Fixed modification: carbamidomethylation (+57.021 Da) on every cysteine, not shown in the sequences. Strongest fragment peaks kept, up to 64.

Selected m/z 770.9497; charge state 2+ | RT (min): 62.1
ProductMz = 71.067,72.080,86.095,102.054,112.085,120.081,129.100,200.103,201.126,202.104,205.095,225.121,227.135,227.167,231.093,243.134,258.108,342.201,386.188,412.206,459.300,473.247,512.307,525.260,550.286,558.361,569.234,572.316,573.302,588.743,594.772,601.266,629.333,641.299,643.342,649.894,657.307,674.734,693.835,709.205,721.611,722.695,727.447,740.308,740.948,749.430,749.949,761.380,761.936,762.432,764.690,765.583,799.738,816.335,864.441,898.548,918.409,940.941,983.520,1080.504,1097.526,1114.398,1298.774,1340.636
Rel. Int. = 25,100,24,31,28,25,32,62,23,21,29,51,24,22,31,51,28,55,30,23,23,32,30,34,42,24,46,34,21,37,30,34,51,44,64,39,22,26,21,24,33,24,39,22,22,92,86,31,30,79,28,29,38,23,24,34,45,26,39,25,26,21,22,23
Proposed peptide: ELVMVAK(carb)PDVKLR
Match confidence: 0.70
Lower-ranked matches: ELVMVAKPDVK(carb)LR - 0.15
Too few site-determining ions to place the modification firmly.
Protein match: Serine protease (HFX_6076, I3RAE3); Residues: 16-28; Organism: Haloferax mediterranei
Identified fragments (best match):
727.447  y6
898.548  y7
1298.774  y11
649.894  y11^2
243.134  b2
342.201  b3
473.247  b4
572.316  b5
643.342  b6
225.121  b2-H2O
102.054  a1
761.936  parent-H2O^2
762.432  parent-NH3^2
72.080  V immonium
86.095  L/I immonium

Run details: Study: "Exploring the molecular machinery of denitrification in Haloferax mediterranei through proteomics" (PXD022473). Source organism: Haloferax mediterranei ATCC 33500. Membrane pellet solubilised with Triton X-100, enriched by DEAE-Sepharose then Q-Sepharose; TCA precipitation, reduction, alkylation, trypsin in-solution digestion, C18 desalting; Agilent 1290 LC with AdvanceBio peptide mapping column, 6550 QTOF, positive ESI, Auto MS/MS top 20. Experimental condition: strain: R-4 (ATCC 33500); material: membrane fraction (detergent micelles); genotype: wild type; treatment: anaerobic with 50 mM nitrate (denitrifying); time: 6 days anaerobic incubation; medium: 20% salt water with 0.5% yeast extract; extract: Triton X-100 solubilised membrane proteins; method: reversed-phase peptide LC, positive ESI QTOF, Auto MS/MS. The proteins had been digested by trypsin. Fragmented by CID.